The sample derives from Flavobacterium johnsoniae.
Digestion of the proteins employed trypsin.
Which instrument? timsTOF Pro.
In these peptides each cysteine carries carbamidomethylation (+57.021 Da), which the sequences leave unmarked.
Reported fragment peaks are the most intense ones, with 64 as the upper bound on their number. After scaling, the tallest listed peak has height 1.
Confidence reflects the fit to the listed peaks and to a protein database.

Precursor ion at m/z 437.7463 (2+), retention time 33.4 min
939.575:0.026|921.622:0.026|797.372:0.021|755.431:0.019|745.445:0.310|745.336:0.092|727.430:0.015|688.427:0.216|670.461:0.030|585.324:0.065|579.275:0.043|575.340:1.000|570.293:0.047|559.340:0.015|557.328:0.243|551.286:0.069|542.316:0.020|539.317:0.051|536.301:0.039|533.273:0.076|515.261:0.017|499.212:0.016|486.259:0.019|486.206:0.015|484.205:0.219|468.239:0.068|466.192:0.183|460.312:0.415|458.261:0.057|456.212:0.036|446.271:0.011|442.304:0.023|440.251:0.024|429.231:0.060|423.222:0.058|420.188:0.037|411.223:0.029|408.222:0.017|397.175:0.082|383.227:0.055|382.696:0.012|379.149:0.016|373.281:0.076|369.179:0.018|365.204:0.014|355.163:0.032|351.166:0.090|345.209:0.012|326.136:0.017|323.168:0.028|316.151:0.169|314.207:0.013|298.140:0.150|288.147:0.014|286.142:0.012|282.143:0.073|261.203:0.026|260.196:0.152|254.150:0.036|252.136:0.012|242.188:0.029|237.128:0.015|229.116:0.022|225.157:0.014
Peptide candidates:
1) EGLDSIIK - 0.99
Explained intensity: 67% | Source protein: oxoglutarate dehydrogenase (succinyl-transferring) (SAMN05444388_101694, A0A1M6QCM0) | Position in protein: 547-554 | Taxon: Flavobacterium johnsoniae | Measured neutral mass: 873.478 Da | Residues whose order the peaks leave open: I7-K8
Fragment ions:
  229.116 LD internal
  242.188 y2-H2O
  260.196 y2
  282.143 b3-H2O
  286.142 GLD internal
  298.140 LDS-H2O internal
  314.207 SII internal
  316.151 LDS internal
  373.281 y3
  397.175 b4-H2O
  429.231 precursor-NH3++
  442.304 y4-H2O
  460.312 y4
  484.205 b5-H2O
  557.328 y5-H2O
  575.340 y5
  688.427 y6
  727.430 y7-H2O
  745.445 y7